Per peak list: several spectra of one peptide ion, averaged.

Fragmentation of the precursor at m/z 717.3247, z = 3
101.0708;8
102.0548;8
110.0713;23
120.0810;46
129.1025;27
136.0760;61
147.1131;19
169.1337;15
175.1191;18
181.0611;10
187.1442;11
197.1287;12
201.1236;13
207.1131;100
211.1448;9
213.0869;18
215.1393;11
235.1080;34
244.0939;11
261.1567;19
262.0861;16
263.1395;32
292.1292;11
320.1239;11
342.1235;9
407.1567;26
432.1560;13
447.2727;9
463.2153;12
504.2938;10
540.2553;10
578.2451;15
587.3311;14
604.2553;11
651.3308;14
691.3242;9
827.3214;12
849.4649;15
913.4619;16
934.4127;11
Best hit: NM(ox)STYVDYIIN(deam)QIDSDNK, 0.90
PTMs: oxidation on M2 and deamidation on N11; Formula: C91H140N22O36S; Intensity explained: 30%; Protein match: Outer membrane porin F (ompF, P02931); Residues: 328-345; Organism: Escherichia coli; Stretches of unproven order: N1-M2, S3-D7, Y8-I10, N11-Q12, S15-D16
Fragment ions:
147.11: y1
261.16: y2
463.22: y4
578.25: y5
691.32: y6
934.41: y8
262.09: b2
827.32: b7
129.10: y1-H2O
432.16: b4-H2O
101.07: imm. Q
136.08: imm. Y

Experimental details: The sample material stems from Escherichia coli. Tandem mass spectra were obtained by HCD.